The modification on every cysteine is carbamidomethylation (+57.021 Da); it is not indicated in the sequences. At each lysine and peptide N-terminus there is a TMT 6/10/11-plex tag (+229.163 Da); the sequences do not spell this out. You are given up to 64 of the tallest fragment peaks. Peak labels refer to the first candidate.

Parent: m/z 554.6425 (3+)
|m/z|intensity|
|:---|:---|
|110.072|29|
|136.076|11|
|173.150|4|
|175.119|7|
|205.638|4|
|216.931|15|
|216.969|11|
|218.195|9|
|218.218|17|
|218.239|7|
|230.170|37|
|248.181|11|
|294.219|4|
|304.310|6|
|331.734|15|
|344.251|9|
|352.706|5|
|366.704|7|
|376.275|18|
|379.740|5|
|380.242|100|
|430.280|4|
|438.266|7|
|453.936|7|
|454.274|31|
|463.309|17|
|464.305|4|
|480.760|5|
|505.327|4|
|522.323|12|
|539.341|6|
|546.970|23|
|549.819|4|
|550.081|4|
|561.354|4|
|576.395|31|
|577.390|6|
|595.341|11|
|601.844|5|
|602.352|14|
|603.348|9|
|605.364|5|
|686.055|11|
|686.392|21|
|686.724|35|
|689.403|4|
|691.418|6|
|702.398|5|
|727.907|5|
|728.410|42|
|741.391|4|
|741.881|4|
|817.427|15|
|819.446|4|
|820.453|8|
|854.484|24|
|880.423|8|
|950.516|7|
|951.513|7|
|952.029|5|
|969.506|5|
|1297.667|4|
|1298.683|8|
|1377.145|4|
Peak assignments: 376.275 (y1 +K), 539.341 (y2 +Y), 702.398 (y3 +Y), 817.427 (y4 +D), 595.341 (b3 +DIH), 366.704 (b4²⁺ +H), 480.760 (b6²⁺ +ID), 430.280 (a2), 110.072 (immonium H), 136.076 (immonium Y), 230.170 (tag ion)
Putative peptide: DIHHIDYYK [very likely, 90%]
Modifications: only the fixed ones; Elemental formula: C72[13C]8H118N16[15N]2O20; Share of listed intensity explained: 19%; Observed mass: 1660.906 Da; Order taken from the database: D1-H3

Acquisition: Sample origin: Rattus norvegicus. The sample: material: adenohypophysis; multiplexed conditions: negative control and GnRH (gonadorelin) treated. The digest was prepared with trypsin. The peptide ions were fragmented by HCD; the mass spectrometer was Q Exactive HF.